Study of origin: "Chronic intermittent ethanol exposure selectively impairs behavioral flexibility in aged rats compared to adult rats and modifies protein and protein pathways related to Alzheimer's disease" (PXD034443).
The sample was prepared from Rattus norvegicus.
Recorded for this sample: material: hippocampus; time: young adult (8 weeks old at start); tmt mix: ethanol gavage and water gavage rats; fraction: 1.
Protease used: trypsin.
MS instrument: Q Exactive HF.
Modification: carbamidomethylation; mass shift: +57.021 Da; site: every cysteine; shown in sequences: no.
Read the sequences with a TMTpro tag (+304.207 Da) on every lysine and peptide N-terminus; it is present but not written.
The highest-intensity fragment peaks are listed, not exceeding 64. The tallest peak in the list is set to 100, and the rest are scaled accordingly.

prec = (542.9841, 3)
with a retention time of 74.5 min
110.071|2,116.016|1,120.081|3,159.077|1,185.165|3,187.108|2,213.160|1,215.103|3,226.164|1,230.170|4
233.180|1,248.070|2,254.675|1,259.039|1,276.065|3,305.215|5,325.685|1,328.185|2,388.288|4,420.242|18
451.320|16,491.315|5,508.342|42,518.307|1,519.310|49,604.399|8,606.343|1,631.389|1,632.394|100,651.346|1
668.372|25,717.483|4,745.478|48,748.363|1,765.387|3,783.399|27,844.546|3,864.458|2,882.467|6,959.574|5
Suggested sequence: DVIIVDCGK (99%)
PTMs: only the fixed ones | Formula: C59[13C]14H125N13[15N]4O21S | Monoisotopic mass: 1625.9308 Da | Matched intensity: 94% | Protein: Peptidyl-prolyl cis-trans isomerase B (Ppib, P24368) | Residues: 196-204 | Taxon: Rattus norvegicus | Order not shown by the fragments: none
Explained peaks: 185.165 [internal-VI-CO]; 187.108 [internal-VD-CO]; 213.160 [internal-VI]; 215.103 [internal-VD]; 226.164 [y1++]; 248.070 [internal-DC-CO]; 254.675 [y2++]; 276.065 [internal-DC]; 305.215 [tag ion]; 328.185 [internal-IVD]; 420.242 [b1]; 451.320 [y1]; 491.315 [a2]; 508.342 [y2]; 519.310 [b2]; 604.399 [a3]; 632.394 [b3]; 651.346 [y3-NH3]; 668.372 [y3]; 717.483 [a4]; 745.478 [b4]; 765.387 [y4-H2O]; 783.399 [y4]; 844.546 [b5]; 864.458 [y5-H2O]; 882.467 [y5]; 959.574 [b6]